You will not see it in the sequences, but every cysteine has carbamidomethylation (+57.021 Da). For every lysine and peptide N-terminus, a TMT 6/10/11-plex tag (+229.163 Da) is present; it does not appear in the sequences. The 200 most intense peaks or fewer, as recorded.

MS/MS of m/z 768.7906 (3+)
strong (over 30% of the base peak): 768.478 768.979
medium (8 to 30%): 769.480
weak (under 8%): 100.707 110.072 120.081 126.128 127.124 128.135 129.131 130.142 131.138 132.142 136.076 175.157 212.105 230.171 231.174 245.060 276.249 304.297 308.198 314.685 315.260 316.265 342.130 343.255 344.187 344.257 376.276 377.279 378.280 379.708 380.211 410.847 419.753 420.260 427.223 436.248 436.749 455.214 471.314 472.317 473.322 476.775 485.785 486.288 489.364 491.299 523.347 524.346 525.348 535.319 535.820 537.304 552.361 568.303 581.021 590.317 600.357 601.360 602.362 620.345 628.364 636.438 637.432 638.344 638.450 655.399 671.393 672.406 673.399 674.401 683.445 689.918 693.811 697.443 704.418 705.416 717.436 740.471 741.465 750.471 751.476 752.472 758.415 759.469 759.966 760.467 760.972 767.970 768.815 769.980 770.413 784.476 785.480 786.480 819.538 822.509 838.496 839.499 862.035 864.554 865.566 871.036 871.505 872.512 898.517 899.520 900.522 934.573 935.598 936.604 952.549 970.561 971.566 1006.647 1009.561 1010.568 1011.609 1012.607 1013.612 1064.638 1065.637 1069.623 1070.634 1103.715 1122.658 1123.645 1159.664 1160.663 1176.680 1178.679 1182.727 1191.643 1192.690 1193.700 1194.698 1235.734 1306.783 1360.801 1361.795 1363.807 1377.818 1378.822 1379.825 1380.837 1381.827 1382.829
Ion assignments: 110.07 imm(H), 126.13 tag reporter, 127.12 tag reporter, 128.14 tag reporter, 129.13 tag reporter, 130.14 tag reporter, 131.14 tag reporter, 132.14 tag reporter 13C, 230.17 cleaved tag, 231.17 cleaved tag 13C, 314.69 y(3)++, 376.28 y(1), 377.28 y(1) 13C, 378.28 y(1) 13C2, 419.75 y(5)++, 476.78 y(6)++, 491.30 y(2), 590.32 b(3), 628.36 y(3), 717.44 y(11)++, 758.42 b(5), 838.50 y(5), 839.50 y(5) 13C, 871.51 b(6), 872.51 b(6) 13C, 898.52 b(15)-H2O++, 952.55 y(6), 970.56 b(7), 971.57 b(7) 13C, 1009.56 y(7), 1010.57 y(7) 13C, 1069.62 b(8), 1070.63 b(8) 13C, 1122.66 y(8), 1182.73 b(9), 1235.73 y(9)
Potential peptides:
* SLCPALVVILGNPIHDK: fairly confident, 90%
Chemical formula: C99[13C]8H180N24[15N]2O27S | Theoretical neutral mass: 2303.3441 Da | Precursor error: +2.5 ppm | Explained intensity: 14%
Another precursor seems to contribute: LQEALNLFK/2 at m/z 767.48, with 471.31 b(2), 523.35 y(2), 600.36 b(3), 671.39 b(4), 750.47 y(4), 784.48 b(5), 1011.61 b(7)

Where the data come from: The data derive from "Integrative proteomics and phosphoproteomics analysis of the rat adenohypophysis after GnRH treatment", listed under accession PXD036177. Organism of origin: Rattus norvegicus. Conditions of this sample: material: adenohypophysis; multiplexed conditions: negative control and GnRH (gonadorelin) treated. The protein sample was treated with trypsin for digestion. Instrument: Q Exactive HF, HCD.